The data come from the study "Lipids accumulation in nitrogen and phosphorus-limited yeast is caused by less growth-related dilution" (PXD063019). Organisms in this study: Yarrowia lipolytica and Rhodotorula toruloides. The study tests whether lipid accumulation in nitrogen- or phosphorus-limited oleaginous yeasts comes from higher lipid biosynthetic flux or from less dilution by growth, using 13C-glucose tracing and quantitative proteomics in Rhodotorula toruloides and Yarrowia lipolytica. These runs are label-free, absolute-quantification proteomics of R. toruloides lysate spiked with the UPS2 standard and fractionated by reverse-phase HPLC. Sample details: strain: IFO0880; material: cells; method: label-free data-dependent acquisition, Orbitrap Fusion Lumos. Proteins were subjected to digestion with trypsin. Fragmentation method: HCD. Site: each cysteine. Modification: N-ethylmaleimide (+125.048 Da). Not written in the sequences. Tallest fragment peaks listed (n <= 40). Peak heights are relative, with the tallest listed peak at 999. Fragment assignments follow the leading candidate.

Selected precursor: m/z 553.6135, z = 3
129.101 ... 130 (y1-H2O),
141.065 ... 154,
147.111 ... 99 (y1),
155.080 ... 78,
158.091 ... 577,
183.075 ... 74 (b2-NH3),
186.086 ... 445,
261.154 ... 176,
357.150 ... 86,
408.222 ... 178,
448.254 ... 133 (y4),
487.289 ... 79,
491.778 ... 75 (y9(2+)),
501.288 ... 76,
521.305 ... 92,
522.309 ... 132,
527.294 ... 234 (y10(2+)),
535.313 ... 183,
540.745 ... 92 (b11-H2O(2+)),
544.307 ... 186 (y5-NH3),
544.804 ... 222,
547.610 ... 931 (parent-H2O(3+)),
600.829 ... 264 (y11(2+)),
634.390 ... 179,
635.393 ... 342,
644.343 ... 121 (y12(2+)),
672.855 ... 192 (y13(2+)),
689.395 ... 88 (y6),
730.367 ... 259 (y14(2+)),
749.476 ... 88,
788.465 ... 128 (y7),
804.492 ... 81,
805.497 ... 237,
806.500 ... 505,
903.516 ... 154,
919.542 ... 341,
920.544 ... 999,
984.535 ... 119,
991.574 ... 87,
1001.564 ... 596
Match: QADGSFAGHVQLPFGK
How sure: near certain, 99%
Modifications: none
Chemical formula: C75H111N21O22
Precursor mass error: -1.6 ppm
Bond coverage: 10 of 15
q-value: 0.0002